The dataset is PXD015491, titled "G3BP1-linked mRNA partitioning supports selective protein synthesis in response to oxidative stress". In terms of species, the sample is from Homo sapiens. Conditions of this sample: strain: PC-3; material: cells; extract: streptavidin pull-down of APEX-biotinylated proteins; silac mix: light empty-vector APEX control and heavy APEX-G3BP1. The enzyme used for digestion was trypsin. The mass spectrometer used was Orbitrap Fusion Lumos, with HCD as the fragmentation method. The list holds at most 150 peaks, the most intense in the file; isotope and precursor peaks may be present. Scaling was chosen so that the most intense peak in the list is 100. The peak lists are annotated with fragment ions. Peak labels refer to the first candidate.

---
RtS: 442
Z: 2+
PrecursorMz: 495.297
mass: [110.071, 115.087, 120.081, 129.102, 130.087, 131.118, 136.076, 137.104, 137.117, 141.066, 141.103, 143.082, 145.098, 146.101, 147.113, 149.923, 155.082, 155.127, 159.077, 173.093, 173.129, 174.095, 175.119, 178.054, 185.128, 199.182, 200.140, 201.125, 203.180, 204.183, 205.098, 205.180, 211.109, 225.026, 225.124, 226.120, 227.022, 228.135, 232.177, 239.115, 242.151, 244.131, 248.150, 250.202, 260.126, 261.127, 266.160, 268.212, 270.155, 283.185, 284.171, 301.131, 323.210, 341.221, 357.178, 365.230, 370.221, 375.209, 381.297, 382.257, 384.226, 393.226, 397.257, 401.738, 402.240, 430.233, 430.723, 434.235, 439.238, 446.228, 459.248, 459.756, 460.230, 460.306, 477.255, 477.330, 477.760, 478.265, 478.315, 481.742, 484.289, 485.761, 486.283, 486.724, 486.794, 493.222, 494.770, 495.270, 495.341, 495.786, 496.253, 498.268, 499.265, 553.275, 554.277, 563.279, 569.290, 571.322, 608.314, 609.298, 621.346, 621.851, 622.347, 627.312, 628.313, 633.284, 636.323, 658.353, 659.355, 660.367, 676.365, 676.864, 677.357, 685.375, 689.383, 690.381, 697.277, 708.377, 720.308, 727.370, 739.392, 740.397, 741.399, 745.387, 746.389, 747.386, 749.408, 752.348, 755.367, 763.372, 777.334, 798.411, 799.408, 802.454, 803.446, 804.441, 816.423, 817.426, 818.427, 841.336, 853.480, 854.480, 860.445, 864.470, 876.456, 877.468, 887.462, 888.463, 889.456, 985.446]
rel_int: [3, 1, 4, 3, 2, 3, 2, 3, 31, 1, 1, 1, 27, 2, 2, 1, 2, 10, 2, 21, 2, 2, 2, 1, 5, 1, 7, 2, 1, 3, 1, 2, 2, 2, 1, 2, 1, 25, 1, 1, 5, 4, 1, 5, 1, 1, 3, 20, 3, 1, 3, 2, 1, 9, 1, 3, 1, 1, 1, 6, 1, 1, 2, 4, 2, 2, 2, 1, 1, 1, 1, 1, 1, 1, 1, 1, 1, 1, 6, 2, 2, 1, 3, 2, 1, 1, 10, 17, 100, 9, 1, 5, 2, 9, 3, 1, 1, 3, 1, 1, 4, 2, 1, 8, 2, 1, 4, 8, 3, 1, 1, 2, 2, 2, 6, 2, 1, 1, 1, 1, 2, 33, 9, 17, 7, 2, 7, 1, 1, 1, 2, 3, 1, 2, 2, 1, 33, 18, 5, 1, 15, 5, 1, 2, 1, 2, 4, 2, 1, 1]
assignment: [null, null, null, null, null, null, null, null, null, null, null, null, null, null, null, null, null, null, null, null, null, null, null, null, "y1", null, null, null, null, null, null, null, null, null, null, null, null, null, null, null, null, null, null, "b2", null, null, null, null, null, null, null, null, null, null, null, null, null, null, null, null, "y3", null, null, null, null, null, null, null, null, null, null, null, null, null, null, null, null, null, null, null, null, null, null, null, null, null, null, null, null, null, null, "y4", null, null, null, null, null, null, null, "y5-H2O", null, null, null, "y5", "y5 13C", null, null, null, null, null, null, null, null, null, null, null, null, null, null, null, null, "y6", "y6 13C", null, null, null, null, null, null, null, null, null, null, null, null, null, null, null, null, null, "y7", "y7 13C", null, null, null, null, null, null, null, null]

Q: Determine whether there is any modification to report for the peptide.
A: Reportable modification: yes; a heavy SILAC label on K1 and a heavy SILAC label on R8.

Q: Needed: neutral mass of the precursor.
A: (m/z − 1.00728) × 2 = 988.579 Da.

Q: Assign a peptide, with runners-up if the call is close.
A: K[Label:13C(6)15N(2)]ILENAQR[Label:13C(6)15N(4)], probability 99%